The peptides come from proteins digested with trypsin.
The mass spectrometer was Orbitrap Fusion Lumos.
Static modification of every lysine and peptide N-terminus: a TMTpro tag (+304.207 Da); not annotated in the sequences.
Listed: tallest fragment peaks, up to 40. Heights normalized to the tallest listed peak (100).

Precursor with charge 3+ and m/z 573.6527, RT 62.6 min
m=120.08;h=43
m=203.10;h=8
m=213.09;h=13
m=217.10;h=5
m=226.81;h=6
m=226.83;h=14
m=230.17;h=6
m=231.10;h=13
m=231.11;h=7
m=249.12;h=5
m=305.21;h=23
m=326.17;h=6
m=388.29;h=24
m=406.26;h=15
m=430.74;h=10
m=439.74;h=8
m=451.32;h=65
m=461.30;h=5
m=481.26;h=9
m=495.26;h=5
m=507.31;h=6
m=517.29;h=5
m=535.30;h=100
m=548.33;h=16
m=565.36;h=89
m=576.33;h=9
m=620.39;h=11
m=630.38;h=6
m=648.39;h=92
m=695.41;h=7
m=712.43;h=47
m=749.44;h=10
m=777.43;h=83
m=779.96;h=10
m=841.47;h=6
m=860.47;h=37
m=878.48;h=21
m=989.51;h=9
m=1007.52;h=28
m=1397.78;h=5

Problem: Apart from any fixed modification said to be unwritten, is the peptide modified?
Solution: Modifications to report: none.

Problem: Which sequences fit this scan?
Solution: TELETEFNK
ID confidence: near certain

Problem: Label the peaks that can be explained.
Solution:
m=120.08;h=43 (immonium F)
m=203.10;h=8 (int. ET-CO)
m=213.09;h=13 (int. ET-H2O)
m=217.10;h=5 (unassigned)
m=226.81;h=6 (unassigned)
m=226.83;h=14 (unassigned)
m=230.17;h=6 (unassigned)
m=231.10;h=13 (int. ET)
m=231.11;h=7 (unassigned)
m=249.12;h=5 (unassigned)
m=305.21;h=23 (whole tag)
m=326.17;h=6 (unassigned)
m=388.29;h=24 (unassigned)
m=406.26;h=15 (b1)
m=430.74;h=10 (unassigned)
m=439.74;h=8 (unassigned)
m=451.32;h=65 (y1)
m=461.30;h=5 (unassigned)
m=481.26;h=9 (unassigned)
m=495.26;h=5 (unassigned)
m=507.31;h=6 (a2)
m=517.29;h=5 (b2-H2O)
m=535.30;h=100 (b2)
m=548.33;h=16 (y2-NH3)
m=565.36;h=89 (y2)
m=576.33;h=9 (unassigned)
m=620.39;h=11 (a3)
m=630.38;h=6 (b3-H2O)
m=648.39;h=92 (b3)
m=695.41;h=7 (y3-NH3)
m=712.43;h=47 (y3)
m=749.44;h=10 (a4)
m=777.43;h=83 (b4)
m=779.96;h=10 (unassigned)
m=841.47;h=6 (y4)
m=860.47;h=37 (b5-H2O)
m=878.48;h=21 (b5)
m=989.51;h=9 (b6-H2O)
m=1007.52;h=28 (b6)
m=1397.78;h=5 (unassigned)